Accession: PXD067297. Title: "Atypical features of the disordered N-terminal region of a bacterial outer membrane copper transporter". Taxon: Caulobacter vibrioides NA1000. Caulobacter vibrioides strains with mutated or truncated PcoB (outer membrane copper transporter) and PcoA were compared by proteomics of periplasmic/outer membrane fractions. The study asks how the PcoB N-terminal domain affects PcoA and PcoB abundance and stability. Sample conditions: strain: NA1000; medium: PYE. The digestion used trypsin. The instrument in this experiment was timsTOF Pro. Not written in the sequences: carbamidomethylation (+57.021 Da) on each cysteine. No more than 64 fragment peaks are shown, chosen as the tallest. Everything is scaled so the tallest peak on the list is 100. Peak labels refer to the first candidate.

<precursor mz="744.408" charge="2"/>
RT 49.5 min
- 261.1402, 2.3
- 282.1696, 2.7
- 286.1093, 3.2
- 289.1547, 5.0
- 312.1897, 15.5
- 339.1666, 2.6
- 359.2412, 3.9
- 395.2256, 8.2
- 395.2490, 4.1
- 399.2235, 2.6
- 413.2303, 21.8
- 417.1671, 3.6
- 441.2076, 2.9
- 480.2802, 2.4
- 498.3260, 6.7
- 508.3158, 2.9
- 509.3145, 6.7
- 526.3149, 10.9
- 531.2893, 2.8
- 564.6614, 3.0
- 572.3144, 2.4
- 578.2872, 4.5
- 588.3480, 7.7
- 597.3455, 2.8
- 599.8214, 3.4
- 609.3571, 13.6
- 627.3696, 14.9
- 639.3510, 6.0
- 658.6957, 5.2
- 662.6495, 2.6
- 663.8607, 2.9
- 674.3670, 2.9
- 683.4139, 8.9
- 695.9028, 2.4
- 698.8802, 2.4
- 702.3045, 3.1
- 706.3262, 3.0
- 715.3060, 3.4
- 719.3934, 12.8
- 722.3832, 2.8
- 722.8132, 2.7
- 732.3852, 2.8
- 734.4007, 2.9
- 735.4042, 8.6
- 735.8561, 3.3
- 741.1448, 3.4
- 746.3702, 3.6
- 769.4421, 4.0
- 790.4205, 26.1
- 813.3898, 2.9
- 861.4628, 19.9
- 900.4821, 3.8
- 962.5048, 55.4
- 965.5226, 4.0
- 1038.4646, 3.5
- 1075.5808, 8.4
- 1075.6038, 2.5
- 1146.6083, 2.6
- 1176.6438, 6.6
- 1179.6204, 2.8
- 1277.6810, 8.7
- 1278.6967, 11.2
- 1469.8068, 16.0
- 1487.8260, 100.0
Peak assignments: 359.24 -> y3+, 588.35 -> y5+, 719.39 -> y6+, 790.42 -> y7+, 861.46 -> y8+, 962.50 -> y9+, 1075.60 -> y10+, 1176.64 -> y11+, 1277.68 -> y12+, 639.35 -> y12++, 695.90 -> y13++, 312.19 -> b3+, 526.31 -> b5+, 627.37 -> b6+, 769.44 -> b8+, 900.48 -> b9+, 395.23 -> b4-H2O+, 508.32 -> b5-H2O+, 609.36 -> b6-H2O+, 498.33 -> a5+, 735.40 -> precursor-H2O++, 1487.83 -> precursor+
Ranked matches:
  PITTLTAAMTQLAR (probable)
Elemental formula: C64H114N18O20S
Intensity explained: 65%
Cleavages seen: 10 of 13
Observed mass: 1486.801 Da
Residues whose order the peaks leave open: T10-Q11, L12-R14